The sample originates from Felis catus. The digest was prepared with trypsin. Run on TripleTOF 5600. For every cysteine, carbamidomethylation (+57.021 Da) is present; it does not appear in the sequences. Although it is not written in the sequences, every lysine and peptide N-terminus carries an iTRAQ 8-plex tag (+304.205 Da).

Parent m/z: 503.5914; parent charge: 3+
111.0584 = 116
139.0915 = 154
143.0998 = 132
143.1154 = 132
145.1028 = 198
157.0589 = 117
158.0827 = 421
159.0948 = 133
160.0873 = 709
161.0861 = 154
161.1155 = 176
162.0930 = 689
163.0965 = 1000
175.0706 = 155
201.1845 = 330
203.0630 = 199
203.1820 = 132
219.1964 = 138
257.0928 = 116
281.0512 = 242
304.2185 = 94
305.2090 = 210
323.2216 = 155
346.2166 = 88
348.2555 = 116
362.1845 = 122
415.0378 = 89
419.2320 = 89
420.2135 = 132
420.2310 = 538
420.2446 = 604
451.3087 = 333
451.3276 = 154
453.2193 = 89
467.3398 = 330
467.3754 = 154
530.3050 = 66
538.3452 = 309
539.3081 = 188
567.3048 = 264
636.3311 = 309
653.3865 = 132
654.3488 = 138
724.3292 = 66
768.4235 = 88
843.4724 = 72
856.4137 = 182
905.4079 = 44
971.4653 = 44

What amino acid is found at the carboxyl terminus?
K, that is, lysine.

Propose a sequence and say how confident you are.
1. DFSSDDSK	0.99

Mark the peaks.
451.3276 (y1); 653.3865 (y3); 768.4235 (y4); 420.2446 (b1); 567.3048 (b2); 654.3488 (b3); 856.4137 (b5); 636.3311 (b3-H2O)

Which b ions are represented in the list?
b1, b2, b3 and b5.